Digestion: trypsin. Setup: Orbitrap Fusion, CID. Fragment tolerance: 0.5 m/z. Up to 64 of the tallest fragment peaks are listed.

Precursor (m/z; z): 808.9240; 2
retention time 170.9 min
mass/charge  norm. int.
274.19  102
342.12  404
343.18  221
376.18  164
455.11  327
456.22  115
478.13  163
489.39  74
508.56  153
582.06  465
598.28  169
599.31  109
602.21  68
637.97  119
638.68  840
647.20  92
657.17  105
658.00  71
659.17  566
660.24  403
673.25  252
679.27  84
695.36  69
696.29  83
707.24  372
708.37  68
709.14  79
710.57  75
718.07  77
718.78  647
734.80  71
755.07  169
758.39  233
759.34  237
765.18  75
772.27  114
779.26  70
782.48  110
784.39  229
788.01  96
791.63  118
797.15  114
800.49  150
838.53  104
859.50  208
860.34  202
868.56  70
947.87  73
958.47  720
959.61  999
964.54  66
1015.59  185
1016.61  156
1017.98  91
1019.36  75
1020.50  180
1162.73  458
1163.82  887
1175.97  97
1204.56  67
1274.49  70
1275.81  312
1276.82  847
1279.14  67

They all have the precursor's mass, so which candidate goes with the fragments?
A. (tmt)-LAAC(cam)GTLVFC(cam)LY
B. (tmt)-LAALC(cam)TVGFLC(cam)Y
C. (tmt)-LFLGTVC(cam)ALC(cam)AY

Candidate B, (tmt)-LAALC(cam)TVGFLC(cam)Y. Count the b and y ions that match: 6 for A, 14 for B and 6 for C.

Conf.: 0.99
Assigned peaks: y2 at 342.12; y3 at 455.11; y4 at 602.21; y5 at 659.17; y8 at 1019.36; y11 at 1274.49; b4 at 598.28; b7 at 958.47; b8 at 1015.59; b9 at 1162.73; b10 at 1275.81; y6 or b5 at 758.39; y7 or b6 at 859.50; y3+i at 456.22